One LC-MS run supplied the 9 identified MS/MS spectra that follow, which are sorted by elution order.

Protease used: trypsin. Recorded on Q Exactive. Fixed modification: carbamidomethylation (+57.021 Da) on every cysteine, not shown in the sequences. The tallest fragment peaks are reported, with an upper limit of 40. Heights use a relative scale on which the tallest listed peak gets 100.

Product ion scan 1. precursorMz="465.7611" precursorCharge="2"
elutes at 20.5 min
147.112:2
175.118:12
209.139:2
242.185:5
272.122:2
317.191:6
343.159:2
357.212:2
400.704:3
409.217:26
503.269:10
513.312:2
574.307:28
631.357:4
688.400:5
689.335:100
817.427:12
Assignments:
175.118 → y1 +R
574.307 → y4 +RNE
689.335 → y5 +D
817.427 → y6 +K
409.217 → y6^2
242.185 → b2 +LK
357.212 → b3 +D
513.312 → b4 +R
400.704 → y6-NH3^2
Candidates, best first:
* LKDRNER: 0.85
* none of these: 0.15
Chemical formula: C37H67N15O13 | Mass error: +3.6 ppm | Explained intensity: 85% | Measured neutral mass: 929.508 Da

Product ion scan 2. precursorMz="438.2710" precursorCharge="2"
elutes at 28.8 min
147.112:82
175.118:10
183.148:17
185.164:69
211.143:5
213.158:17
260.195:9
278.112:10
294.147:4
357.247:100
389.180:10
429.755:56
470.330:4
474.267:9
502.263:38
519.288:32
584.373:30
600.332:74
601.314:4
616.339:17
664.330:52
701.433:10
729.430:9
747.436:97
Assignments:
147.112 → y1 +K
260.195 → y2 +L
357.247 → y3 +P
470.330 → y4 +I
584.373 → y5 +N
747.436 → y6 +Y
519.288 → b4
616.339 → b5 +P
729.430 → b6 +L
389.180 → b3-NH3
502.263 → b4-NH3
701.433 → a6
429.755 → parent-NH3^2
183.148 → IP-CO internal
211.143 → IP internal
278.112 → YN internal
Candidates, best first:
* KYNIPLK: 0.95
Chemical formula: C42H70N10O10 | Mass error: -0.2 ppm | Explained intensity: 69% | Measured neutral mass: 874.527 Da

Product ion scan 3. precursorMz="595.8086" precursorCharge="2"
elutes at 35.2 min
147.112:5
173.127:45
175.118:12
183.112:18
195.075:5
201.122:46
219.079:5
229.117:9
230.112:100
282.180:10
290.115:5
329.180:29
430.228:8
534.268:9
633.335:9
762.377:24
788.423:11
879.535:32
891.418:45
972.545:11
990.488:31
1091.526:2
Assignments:
147.112 → y1 +K
534.268 → y5
633.335 → y6 +V
762.377 → y7 +E
891.418 → y8 +E
990.488 → y9 +V
1091.526 → y10 +T
201.122 → b2 +VT
183.112 → b2-H2O
282.180 → b3-H2O
173.127 → a2
229.117 → VE internal
Candidates, best first:
* VTVEEVNAAMK: 0.99
Chemical formula: C50H87N13O18S | Mass error: +1.2 ppm | Explained intensity: 54% | Measured neutral mass: 1189.603 Da

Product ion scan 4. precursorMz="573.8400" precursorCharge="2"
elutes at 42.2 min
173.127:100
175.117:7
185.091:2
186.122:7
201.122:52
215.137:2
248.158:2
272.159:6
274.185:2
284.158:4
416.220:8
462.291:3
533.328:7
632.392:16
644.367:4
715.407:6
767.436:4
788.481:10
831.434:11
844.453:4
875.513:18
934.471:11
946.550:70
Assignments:
248.158 → y2 +TK
462.291 → y4 +TI
533.328 → y5 +A
632.392 → y6 +V
788.481 → y8 +GV
875.513 → y9 +S
946.550 → y10 +A
201.122 → b2 +TV
272.159 → b3 +A
173.127 → a2
215.137 → TI internal
Candidates, best first:
* TVASGVVATITK: 0.99
Chemical formula: C50H91N13O17 | Mass error: -0.1 ppm | Explained intensity: 81% | Measured neutral mass: 1145.665 Da

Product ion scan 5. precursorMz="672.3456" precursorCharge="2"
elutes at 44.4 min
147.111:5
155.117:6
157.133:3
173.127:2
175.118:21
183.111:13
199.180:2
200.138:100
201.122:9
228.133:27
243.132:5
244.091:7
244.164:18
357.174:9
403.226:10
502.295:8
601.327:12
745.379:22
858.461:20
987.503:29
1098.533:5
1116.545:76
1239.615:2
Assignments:
175.118 → y1 +R
403.226 → y3 +VE
502.295 → y4 +V
745.379 → y6 +NE
858.461 → y7 +L
987.503 → y8 +E
1116.545 → y9 +E
228.133 → b2 +NI
357.174 → b3 +E
1098.533 → y9-H2O
200.138 → a2
243.132 → IE internal
244.091 → NE internal
Candidates, best first:
* NIEELNEVVER: 0.98
Chemical formula: C56H94N16O22 | Mass error: +2.8 ppm | Explained intensity: 83% | Measured neutral mass: 1342.677 Da

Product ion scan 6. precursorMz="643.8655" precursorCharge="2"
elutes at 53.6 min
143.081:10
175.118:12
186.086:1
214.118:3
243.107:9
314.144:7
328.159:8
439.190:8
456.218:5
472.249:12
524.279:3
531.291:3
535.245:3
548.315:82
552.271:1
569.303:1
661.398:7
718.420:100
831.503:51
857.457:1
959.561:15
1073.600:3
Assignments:
175.118 → y1 +R
548.315 → y4 +PLY
661.398 → y5 +I
718.420 → y6 +G
831.503 → y7 +L
959.561 → y8 +Q
1073.600 → y9 +N
143.081 → b2 +AA
214.118 → b3 +A
328.159 → b4 +N
456.218 → b5 +Q
569.303 → b6 +L
531.291 → y4-NH3
439.190 → b5-NH3
552.271 → b6-NH3
186.086 → AN internal
243.107 → NQ internal
314.144 → ANQ internal
Candidates, best first:
* AAANQLGIPLYR: 0.99
Chemical formula: C58H95N17O16 | Mass error: +1.7 ppm | Explained intensity: 95% | Measured neutral mass: 1285.716 Da

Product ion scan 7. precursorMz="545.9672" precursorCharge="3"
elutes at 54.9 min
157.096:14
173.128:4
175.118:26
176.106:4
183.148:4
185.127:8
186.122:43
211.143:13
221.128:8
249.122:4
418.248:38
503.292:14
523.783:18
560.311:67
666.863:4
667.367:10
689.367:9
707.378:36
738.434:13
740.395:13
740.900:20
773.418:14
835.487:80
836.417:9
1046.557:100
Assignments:
175.118 → y1 +R
503.292 → y5
560.311 → y6 +G
707.378 → y7 +F
836.417 → y8 +E
1046.557 → y10 +PL
523.783 → y10^2
666.863 → y13^2 +TGK
740.395 → y14^2 +F
157.096 → b2 +GV
689.367 → y7-H2O
183.148 → PL-CO internal
185.127 → LA internal
186.122 → GK internal
211.143 → PL internal
221.128 → FT-CO internal
249.122 → FT internal
740.900 → y14^2 isotope
Candidates, best first:
* GVFTGKPLEFGGSLAR: 0.99
Chemical formula: C75H118N20O21 | Mass error: +1.1 ppm | Explained intensity: 71% | Measured neutral mass: 1634.880 Da

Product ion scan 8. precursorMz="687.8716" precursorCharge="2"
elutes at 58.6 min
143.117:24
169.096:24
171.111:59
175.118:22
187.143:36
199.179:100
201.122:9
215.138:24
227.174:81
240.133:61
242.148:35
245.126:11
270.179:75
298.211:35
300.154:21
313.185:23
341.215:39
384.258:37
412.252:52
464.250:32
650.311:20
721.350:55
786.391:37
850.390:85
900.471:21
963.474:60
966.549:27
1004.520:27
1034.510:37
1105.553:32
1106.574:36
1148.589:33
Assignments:
464.250 → y4
650.311 → y6 +AD
721.350 → y7 +A
850.390 → y8 +E
963.474 → y9 +I
1034.510 → y10 +A
1105.553 → y11 +A
171.111 → b2 +GL
270.179 → b3 +V
341.215 → b4 +A
412.252 → b5 +A
786.391 → y8-CH4SO
143.117 → a2
384.258 → a5
242.148 → VAA internal
Candidates, best first:
* GLVAAIEAADAM[Oxidation]VK: 0.99
Chemical formula: C59H103N15O20S | Mass error: +4.5 ppm | Explained intensity: 53% | Measured neutral mass: 1373.729 Da

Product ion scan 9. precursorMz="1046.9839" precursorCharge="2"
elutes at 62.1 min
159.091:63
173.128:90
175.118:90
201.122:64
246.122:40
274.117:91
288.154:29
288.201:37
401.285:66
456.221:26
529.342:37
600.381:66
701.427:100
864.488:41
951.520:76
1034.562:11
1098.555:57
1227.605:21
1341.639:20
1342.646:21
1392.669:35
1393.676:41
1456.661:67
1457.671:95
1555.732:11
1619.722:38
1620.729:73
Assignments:
175.118 → y1 +R
288.201 → y2 +I
401.285 → y3 +L
529.342 → y4 +Q
600.381 → y5 +A
701.427 → y6 +T
864.488 → y7 +Y
951.520 → y8 +S
1098.555 → y9 +M[Oxidation]
1227.605 → y10 +E
1341.639 → y11 +N
1456.661 → y12 +D
1619.722 → y13 +Y
201.122 → b2 +TV
288.154 → b3 +S
1034.562 → y9-CH4SO
1392.669 → y12-CH4SO
1555.732 → y13-CH4SO
456.221 → b4-H2O
173.128 → a2
246.122 → SW-CO internal
274.117 → SW internal
159.091 → immonium W
1342.646 → y11 isotope
1393.676 → y12-CH4SO isotope
1457.671 → y12 isotope
1620.729 → y13 isotope
Candidates, best first:
* TVSWYDNEM[Oxidation]SYTAQLIR: 0.99
Chemical formula: C92H137N23O31S | Mass error: -1.9 ppm | Explained intensity: 100% | Measured neutral mass: 2091.953 Da